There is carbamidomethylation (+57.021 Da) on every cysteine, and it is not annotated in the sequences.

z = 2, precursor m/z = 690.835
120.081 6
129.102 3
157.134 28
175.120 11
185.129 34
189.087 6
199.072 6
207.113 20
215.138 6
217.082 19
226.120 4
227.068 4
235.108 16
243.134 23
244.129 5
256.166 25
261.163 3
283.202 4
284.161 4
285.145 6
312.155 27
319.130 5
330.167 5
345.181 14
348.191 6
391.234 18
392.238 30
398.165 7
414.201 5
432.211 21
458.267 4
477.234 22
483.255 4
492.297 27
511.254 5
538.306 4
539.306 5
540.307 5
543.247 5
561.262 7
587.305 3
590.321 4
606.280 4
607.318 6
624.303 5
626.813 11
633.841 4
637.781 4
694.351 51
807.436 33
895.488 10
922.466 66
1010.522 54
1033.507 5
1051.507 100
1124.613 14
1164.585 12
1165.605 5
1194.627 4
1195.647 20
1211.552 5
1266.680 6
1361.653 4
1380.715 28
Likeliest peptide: DTIEDISDGFLR
Certainty: almost certain
Other contenders: none close
Modifications: none
Elemental formula: C59H93N15O23
Bond coverage: 8 of 11
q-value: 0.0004
Protein match: DNA polymerase (LOC113500755, A0A7E5W9T5)
Position in protein: 530-541
Protein's organism: Trichoplusia ni
Matched peaks: Imm-F 120.081, y1 175.120, a2 189.087, b2-H2O 199.072, internal TI 215.138, b2 217.082, internal IE 243.134, b3-H2O 312.155, b3 330.167, y4 492.297, y5 607.318, y6 694.351, y7 807.436, y8 922.466, y9-H2O 1033.507, y9 1051.507, y10 1164.585

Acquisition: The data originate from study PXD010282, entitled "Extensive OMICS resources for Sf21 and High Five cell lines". The study's record names Spodoptera frugiperda and Trichoplusia ni. Proteolytic enzyme: trypsin. Note that fragments of known charge are reported as if singly charged.